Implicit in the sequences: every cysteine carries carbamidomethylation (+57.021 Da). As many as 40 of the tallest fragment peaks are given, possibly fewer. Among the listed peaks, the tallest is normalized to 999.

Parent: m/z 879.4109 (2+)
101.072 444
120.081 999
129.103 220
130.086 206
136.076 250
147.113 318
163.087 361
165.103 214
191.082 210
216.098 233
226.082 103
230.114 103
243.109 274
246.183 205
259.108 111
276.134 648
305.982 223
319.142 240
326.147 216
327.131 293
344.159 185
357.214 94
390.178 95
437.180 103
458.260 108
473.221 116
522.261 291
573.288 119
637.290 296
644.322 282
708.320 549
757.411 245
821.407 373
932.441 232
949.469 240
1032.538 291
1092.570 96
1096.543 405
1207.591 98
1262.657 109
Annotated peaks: none
Assignment: unidentified

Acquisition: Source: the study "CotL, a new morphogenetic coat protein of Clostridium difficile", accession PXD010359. The sample was obtained from Clostridioides difficile 630. Conditions of this sample: strain: 630; material: spores; extract: total spore proteins, urea 8 M. Protease used: trypsin. The peptide ions were fragmented by HCD; the mass spectrometer was Q Exactive HF.